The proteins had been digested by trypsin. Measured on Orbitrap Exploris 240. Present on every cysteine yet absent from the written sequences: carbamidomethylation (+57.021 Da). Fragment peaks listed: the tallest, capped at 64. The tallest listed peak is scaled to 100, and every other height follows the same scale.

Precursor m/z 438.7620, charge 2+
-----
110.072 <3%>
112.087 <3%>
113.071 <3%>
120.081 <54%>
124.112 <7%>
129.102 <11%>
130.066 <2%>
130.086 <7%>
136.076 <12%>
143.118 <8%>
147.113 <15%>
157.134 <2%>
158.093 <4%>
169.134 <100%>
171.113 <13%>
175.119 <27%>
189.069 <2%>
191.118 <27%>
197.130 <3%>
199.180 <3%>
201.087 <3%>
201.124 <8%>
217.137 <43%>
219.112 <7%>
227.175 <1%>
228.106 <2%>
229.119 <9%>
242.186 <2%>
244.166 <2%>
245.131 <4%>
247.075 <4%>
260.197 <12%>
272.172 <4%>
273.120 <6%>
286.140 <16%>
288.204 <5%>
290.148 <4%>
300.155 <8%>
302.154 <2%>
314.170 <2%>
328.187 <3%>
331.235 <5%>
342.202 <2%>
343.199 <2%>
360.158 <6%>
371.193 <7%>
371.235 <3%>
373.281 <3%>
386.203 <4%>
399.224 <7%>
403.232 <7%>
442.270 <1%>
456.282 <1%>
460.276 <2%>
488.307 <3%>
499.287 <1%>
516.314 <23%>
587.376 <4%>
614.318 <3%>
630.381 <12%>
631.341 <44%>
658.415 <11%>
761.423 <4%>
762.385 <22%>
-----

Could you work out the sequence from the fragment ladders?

At charge 2+, a precursor m/z of 438.7620 gives a neutral mass of 875.509 Da.

Series: y; read from: C-terminus; start: water plus a proton (19.018):
y1 147.113: +128.095 = K
y2 260.197: +113.084 = L/I
y3 373.281: +113.084 = L/I
y4 488.307: +115.026 = D
y5 587.376: +99.069 = V
y6 658.415: +71.039 = A
Gap from the last y ion to MH+: 218.10 = maybe A + F; order not shown

The b ions, taken from the N-terminus, build up from a proton (1.007):
b2 219.112: +218.105 = maybe A + F; order not shown
b3 290.148: +71.036 = A

Reading, N- to C-terminus: (218.105 Da)AVDLLK (unresolved stretches are given as masses). Leu and Ile weigh the same, so both are written L.

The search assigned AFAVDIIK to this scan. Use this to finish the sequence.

AF accounts for the 218.105 gap (calc. 218.106).
Calculated mass 875.512 Da; observed 875.509 Da.

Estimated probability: 99%
Peak identities: 120.081 -> imm. F, 129.102 -> y1-H2O, 130.086 -> y1-NH3, 147.113 -> y1, 191.118 -> a2, 219.112 -> b2, 242.186 -> y2-H2O, 260.197 -> y2, 286.140 -> int(AVD), 290.148 -> b3, 328.187 -> int(VDI), 342.202 -> int(DII), 373.281 -> y3, 399.224 -> int(AVDI), 488.307 -> y4, 587.376 -> y5, 658.415 -> y6
Another precursor seems to contribute: LMDLLDR [z=2] - 175.119 -> y1, 245.131 -> b2, 360.158 -> b3, 403.232 -> y3, 516.314 -> y4, 631.341 -> y5, 762.385 -> y6